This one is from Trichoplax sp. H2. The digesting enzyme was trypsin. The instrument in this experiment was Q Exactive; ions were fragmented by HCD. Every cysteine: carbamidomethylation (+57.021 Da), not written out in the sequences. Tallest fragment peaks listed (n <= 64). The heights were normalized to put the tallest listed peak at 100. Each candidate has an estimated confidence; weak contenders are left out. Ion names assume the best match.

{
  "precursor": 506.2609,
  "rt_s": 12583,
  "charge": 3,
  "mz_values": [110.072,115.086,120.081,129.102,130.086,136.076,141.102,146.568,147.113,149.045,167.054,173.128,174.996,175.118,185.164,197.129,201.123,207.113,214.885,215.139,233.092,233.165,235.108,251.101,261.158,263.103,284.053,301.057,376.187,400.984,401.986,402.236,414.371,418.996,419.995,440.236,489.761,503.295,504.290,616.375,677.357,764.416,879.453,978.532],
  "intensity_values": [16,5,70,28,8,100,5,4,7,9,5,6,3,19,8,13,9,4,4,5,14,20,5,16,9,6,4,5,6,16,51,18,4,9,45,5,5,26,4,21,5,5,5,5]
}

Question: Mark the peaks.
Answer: 136.076 Imm-Y, 120.081 Imm-F, 129.102 y1-H2O, 402.236 y4, 251.101 a2, 130.086 y1-NH3, 147.113 y1, 376.187 internal DFL, 489.761 y9²⁺, 879.453 y8, 978.532 y9, 764.416 y7, 677.357 y12²⁺, 440.236 y8²⁺

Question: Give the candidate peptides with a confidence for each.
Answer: YDFLVDSFKPASK, probability 99%